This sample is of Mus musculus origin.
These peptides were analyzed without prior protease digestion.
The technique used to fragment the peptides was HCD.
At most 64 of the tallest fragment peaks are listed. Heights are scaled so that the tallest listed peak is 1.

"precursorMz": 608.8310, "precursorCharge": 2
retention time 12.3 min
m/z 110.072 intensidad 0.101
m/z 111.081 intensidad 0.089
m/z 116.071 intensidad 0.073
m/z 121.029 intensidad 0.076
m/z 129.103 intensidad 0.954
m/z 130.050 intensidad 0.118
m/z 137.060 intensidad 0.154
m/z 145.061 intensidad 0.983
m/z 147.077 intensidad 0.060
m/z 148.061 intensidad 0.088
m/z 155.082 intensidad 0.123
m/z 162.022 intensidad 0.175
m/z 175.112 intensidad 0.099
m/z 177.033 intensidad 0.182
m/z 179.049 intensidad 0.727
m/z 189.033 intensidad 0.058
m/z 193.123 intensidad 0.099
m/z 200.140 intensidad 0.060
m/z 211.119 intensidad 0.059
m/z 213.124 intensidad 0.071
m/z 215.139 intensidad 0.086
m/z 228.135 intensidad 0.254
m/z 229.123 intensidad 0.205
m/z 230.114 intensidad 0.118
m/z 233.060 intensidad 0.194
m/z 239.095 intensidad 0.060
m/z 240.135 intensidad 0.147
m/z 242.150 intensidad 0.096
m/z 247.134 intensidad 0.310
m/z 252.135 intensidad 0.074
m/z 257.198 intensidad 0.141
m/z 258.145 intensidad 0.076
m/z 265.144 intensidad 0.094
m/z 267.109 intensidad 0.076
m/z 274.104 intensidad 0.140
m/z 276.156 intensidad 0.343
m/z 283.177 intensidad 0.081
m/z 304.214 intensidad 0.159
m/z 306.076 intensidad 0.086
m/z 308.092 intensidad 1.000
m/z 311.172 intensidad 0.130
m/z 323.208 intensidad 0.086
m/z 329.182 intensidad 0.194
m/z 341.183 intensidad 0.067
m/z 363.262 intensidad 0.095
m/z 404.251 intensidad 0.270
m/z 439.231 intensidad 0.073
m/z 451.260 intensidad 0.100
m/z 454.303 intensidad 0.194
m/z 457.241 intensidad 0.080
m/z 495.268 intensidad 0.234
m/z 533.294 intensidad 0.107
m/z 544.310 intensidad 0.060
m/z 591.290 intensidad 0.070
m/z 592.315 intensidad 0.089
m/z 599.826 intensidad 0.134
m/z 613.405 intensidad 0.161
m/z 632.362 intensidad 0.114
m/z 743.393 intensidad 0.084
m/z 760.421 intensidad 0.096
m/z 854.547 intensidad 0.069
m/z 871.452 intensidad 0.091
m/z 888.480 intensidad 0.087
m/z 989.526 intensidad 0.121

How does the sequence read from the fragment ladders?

Precursor m/z 608.8310 at 2+ works out to 1215.647 Da neutral mass.

y series, read from the C-terminus, beginning at water plus a proton (19.018):
y1 148.061: +129.043 = E
y2 276.156: +128.095 = K
y3 404.251: +128.095 = K
y4 533.294: +129.043 = E
y5 632.362: +99.068 = V
y6 760.421: +128.059 = Q
y7 888.480: +128.059 = Q
y8 989.526: +101.046 = T
Between the last y ion and the whole peptide (MH+): 227.13 = a gap consistent with A + R, or L/I + N, or Q + V

Beginning at a proton (1.007), read the b ions from the N-terminus:
b? 228.135: +227.128 = a gap consistent with A + R, or L/I + N, or Q + V
b? 329.182: +101.047 = T
b? 457.241: +128.059 = Q

Putting the steps together: [227.128]TQQVEKKE. This is not a full sequence.

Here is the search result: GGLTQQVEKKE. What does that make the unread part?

GGL accounts for the 227.128 gap (calc. 227.127).
The peptide's calculated mass is 1215.646 Da.

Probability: 0.99
Fragment assignments: y1-H2O (130.050), y1 (148.061), a3 (200.140), b3 (228.135), y2-H2O (258.145), y2 (276.156), b4-H2O (311.172), b4 (329.182), y3 (404.251), b5-H2O (439.231), b5 (457.241), y8(2+) (495.268), y4 (533.294), parent-H2O(2+) (599.826), y5 (632.362), y6-NH3 (743.393), y6 (760.421), y7-NH3 (871.452), y7 (888.480), y8 (989.526)